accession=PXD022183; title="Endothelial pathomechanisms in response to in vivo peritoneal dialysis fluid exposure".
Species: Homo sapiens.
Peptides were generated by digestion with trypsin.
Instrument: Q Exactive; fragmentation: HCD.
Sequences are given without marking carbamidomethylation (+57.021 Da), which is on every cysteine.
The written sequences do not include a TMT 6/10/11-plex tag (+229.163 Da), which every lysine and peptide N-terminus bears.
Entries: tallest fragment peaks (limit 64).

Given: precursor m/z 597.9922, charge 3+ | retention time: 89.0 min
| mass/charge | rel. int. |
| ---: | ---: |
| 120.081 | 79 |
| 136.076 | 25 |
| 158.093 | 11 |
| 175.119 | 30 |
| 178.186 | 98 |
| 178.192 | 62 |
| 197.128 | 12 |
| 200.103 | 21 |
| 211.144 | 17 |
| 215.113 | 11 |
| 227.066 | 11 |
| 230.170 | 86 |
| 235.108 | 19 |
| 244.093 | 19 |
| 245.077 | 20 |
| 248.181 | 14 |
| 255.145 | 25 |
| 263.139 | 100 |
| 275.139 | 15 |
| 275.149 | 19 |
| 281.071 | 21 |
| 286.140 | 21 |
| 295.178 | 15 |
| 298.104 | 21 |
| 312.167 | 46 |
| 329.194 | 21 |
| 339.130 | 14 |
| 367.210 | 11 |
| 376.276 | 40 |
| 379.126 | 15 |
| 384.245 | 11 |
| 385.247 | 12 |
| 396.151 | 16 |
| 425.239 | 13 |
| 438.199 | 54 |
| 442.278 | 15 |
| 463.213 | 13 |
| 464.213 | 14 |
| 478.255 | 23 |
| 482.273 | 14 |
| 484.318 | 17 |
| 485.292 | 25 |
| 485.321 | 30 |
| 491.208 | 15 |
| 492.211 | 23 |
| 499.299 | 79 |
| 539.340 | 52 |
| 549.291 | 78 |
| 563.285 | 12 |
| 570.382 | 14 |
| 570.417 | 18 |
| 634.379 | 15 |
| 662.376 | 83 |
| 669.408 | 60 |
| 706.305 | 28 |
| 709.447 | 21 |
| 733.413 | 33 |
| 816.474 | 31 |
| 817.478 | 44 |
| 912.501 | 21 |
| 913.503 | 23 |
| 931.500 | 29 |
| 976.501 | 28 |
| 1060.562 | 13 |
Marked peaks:
imm(F): 120.081
y1-NH3: 158.093
y1: 175.119
whole tag: 230.170
y2-NH3: 255.145
y3-NH3: 312.167
y3: 329.194
y4: 442.278
b2: 478.255
y5-NH3: 482.273
b3-CH4SO: 485.292
y5: 499.299
b3: 549.291
a4: 634.379
b4: 662.376
y7: 669.408
b5: 733.413
y8: 816.474
b7-CH4SO: 912.501
b7-CH4SO M+1: 913.503
y9: 931.500
b7: 976.501
Best hit: M(+15.99)TALAQDFAVGLGPR (0.99)
Mods: oxidation on M1
Formula: C76[13C]4H131N20[15N]O23S
Monoisotopic mass: 1790.9552 Da
Explained intensity: 45%
Backbone bonds with an ion: 11 of 14
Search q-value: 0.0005
Species: Homo sapiens
Order taken from the database: M1-T2, A9-V10, G13-P14